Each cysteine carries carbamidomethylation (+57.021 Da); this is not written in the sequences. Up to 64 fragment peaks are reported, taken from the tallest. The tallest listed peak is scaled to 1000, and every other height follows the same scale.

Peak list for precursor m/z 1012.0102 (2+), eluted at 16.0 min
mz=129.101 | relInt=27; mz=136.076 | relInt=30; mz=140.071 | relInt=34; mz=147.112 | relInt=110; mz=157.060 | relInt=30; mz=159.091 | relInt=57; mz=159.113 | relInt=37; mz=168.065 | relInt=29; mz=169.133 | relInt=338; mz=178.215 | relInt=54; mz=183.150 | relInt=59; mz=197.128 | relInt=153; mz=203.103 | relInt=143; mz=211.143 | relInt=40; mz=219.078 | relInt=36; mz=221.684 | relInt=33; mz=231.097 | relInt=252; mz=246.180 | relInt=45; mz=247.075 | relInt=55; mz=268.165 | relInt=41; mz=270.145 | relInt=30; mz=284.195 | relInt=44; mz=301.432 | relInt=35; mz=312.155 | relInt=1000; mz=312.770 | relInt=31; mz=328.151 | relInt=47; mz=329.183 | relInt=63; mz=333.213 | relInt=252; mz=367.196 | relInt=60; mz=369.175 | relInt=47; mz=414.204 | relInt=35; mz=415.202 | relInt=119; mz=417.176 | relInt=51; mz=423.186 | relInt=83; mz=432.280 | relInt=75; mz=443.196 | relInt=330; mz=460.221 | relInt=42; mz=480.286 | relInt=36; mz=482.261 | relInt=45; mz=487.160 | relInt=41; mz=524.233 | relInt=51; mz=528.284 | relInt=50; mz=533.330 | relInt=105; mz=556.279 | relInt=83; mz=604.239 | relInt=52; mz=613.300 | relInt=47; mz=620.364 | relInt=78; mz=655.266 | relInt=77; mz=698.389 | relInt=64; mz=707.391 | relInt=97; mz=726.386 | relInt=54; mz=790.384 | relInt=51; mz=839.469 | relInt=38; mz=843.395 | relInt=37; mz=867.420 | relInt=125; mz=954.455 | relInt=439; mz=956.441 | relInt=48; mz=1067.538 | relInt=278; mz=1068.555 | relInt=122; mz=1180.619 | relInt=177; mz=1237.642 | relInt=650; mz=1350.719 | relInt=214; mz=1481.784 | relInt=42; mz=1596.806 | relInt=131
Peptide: TEPVDMLGLLSCSSTVSVK - 99%
PTMs: only the fixed ones
Chemical formula: C85H147N21O31S2
Mass error: +2.2 ppm
Explained intensity: 78%
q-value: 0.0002
Neutral mass: 2022.006 Da
Marked peaks: 129.10 y1-H2O+, 147.11 y1+, 169.13 int. PV-CO, 197.13 int. PV, 203.10 a2+, 219.08 int. DM-CO, 231.10 b2+, 246.18 y2+, 247.08 int. DM, 284.20 int. LGL, 312.16 int. PVD, 328.15 b3+, 333.21 y3+, 432.28 y4+, 443.20 int. PVDM, 524.23 b5-H2O+, 533.33 y5+, 556.28 int. PVDML, 613.30 int. PVDMLG, 620.36 y6+, 655.27 b6-H2O+, 707.39 y7+, 790.38 y15-NH3++, 843.40 b8+, 867.42 y8+, 954.46 y9+, 1067.54 y10+, 1180.62 y11+, 1237.64 y12+, 1350.72 y13+, 1481.78 y14+, 1596.81 y15+

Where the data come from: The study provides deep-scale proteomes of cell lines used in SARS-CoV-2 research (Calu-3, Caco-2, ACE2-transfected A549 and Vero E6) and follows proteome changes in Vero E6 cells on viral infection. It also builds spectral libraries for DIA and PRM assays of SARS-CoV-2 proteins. Digestion protease: trypsin. Spectrometer: Orbitrap Fusion Lumos.